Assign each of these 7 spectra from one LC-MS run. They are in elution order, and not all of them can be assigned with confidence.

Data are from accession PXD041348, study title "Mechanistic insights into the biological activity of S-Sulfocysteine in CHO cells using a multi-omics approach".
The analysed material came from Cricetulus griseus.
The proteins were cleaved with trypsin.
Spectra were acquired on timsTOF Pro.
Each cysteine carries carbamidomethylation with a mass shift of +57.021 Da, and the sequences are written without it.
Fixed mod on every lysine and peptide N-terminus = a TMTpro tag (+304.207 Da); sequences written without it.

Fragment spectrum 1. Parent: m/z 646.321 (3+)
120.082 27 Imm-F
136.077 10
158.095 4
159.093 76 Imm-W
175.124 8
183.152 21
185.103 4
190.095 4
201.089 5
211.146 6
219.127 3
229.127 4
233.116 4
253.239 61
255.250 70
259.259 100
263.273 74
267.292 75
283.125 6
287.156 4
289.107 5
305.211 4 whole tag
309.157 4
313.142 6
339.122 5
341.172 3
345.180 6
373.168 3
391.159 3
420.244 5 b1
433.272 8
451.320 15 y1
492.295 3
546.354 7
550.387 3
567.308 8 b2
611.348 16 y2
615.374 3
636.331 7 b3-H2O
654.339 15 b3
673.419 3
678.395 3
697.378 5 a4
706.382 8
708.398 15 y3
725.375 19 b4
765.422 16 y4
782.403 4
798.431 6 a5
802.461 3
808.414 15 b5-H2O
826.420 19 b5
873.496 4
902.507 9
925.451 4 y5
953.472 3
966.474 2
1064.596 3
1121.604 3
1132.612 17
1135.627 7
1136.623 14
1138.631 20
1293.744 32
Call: DFSATWCGPCK [0.99]
Calculated mass: 1935.9468 Da
Bond coverage: 10 of 10

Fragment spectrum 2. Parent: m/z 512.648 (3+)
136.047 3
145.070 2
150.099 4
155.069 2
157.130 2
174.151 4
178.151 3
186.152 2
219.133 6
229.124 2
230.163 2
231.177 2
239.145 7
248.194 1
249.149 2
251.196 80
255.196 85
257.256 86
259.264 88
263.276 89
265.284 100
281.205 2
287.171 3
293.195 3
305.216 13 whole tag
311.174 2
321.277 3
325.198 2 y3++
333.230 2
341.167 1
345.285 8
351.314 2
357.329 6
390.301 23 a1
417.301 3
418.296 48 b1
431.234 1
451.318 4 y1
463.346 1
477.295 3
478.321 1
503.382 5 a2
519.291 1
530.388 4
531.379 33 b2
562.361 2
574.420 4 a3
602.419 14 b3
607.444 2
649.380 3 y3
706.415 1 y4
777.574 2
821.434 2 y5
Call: IIALDGDT(-18.01)K [0.55]; alternatively IIALDGD(-18.01)TK [0.30]
The doubt is over which residue is modified.
Source protein: Transketolase (Tkt, G3GUU5)

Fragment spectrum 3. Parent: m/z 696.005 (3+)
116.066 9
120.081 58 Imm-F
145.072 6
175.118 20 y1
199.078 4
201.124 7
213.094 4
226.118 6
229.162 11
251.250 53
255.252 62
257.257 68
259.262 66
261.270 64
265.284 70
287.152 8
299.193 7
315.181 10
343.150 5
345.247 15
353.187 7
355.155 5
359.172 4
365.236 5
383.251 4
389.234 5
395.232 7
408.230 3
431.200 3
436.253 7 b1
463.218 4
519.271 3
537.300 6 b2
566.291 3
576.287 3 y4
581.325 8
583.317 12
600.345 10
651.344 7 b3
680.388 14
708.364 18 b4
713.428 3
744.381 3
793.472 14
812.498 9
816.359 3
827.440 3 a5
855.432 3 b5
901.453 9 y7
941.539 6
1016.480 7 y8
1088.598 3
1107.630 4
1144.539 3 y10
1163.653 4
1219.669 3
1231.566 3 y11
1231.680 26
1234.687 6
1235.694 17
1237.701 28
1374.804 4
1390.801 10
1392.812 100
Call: MTNGFSGADLT(-18.01)EICQR [0.25]; alternatively MTNGFSGADLTE(-18.01)ICQR [0.10]
The doubt is over which residue is modified.

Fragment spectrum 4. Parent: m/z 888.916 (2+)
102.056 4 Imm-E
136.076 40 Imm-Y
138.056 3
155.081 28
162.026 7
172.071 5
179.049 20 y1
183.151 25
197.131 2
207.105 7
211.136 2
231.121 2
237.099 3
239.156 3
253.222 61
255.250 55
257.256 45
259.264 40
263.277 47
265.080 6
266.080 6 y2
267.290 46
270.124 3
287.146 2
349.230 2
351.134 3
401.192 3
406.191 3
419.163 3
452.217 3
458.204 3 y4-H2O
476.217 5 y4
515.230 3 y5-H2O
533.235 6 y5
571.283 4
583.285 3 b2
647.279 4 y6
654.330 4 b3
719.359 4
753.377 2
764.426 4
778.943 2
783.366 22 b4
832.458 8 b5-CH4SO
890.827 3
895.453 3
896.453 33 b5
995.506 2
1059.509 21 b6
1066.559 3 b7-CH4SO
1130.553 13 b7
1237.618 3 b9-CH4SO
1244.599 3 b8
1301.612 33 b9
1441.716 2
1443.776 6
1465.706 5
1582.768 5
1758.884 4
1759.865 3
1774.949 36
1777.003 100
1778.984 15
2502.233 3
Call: M(+15.99)MAEIYANGPISC [0.55]; alternatively MM(+15.99)AEIYANGPISC [0.45]
The doubt is over which residue is modified.
Source protein: Cathepsin Z (ctsz, Q9EPP7)

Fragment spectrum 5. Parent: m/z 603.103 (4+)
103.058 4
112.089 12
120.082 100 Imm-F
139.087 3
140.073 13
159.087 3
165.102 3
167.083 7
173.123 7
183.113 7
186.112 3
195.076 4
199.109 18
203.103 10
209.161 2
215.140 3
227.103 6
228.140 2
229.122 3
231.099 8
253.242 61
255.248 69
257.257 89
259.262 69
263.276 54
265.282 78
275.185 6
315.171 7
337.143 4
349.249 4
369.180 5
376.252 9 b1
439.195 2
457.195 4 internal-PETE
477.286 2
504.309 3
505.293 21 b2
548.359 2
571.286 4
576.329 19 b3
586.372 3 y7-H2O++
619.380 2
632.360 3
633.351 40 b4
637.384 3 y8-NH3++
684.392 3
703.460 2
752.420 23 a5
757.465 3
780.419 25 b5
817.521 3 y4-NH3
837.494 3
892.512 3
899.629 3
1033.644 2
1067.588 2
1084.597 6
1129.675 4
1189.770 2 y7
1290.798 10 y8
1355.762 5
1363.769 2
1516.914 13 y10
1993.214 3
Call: AEAGFLPETELLNLRK [0.99]
Calculated mass: 2408.3924 Da
Bond coverage: 8 of 15
Source protein: Transketolase (Tkt, G3GUU5)

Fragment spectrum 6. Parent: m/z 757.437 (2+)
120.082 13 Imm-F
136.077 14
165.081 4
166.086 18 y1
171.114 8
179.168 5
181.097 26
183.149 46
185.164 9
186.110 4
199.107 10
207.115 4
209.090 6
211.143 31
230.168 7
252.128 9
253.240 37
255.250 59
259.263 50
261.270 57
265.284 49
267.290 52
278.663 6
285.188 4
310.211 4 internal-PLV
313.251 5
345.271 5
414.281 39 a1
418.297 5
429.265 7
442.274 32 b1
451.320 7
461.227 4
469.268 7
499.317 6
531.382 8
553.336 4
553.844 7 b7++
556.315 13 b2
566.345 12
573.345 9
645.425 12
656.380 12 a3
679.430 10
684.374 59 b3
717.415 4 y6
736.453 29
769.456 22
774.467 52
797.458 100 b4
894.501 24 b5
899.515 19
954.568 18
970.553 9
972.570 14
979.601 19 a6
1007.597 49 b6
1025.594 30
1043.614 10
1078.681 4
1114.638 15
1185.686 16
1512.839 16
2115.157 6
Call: HNQLPLVIEF [0.99]
Calculated mass: 1512.8625 Da
Bond coverage: 8 of 9

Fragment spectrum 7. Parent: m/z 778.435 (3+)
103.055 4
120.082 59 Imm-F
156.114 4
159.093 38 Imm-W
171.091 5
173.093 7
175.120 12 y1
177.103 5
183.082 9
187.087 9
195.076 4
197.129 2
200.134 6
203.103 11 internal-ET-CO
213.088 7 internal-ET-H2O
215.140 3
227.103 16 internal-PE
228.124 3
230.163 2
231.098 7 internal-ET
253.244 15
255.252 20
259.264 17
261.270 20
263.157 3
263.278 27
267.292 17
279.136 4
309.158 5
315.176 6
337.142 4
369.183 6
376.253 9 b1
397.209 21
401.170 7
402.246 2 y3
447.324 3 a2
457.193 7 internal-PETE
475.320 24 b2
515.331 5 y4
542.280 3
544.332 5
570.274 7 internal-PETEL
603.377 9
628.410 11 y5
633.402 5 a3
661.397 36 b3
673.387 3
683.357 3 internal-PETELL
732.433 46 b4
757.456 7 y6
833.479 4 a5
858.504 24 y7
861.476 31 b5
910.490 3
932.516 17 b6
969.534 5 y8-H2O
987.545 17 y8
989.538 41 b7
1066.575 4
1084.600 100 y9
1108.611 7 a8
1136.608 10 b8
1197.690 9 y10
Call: AVWAEAGFLPETELLNLR [0.99]
Calculated mass: 2332.2752 Da
Bond coverage: 16 of 17
Source protein: Transketolase (Tkt, G3GUU5)